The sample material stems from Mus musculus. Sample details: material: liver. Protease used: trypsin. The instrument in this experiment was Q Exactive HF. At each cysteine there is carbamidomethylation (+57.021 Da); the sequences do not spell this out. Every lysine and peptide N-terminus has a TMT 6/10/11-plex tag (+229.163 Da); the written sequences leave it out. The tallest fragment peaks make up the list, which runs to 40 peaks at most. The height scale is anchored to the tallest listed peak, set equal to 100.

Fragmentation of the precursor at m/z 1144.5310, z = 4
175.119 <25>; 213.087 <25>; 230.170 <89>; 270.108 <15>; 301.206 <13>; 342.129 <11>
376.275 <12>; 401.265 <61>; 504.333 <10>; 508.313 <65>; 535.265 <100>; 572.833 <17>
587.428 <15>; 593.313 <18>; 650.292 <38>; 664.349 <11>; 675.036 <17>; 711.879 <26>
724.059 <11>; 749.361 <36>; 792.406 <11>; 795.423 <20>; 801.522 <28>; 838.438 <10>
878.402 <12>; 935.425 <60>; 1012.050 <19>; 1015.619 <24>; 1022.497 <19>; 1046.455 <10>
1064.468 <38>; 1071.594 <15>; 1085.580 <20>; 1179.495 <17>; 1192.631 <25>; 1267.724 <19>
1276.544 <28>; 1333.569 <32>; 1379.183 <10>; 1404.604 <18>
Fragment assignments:
ion	m/z
y1	175.119
y4	535.265
y5	650.292
y6	749.361
y7	878.402
y8	935.425
y9	1064.468
y10	1179.495
y11	1276.544
y12	1333.569
y13	1404.604
b1	587.428
b3	801.522
b3++	401.265
b5	1015.619
b5++	508.313
b6++	572.833
b8++	711.879
b11++	1012.050
b11+++	675.036
b12++	1085.580
b12+++	724.059
b14++	1192.631
b14+++	795.423
b15+++	838.438
b17++	1379.183
y9-H2O	1046.455
int PD	213.087
int GPD	270.108
int PDE	342.129
whole tag	230.170
Sequence: KVDVDEYDENKFVDEEDGGDGQAGPDEGEVDSCLR
Chance of being right: 99%
Close rivals: none
Chemical formula: C183[13C]12H299N46[15N]3O75S | Calculated mass: 4574.1123 Da | Mass error: -3.8 ppm | Explained intensity: 88% | Bond coverage: 21 of 34 | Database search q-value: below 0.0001 | Protein: Actin-related protein 2/3 complex subunit 5 (Arpc5, Q9CPW4) | Species: Mus musculus | Residues whose order the peaks leave open: V2-D3, V4-D5, Y7-D8, E9-K11, V13-D14, E16-D17, G18-Q22, S32-L34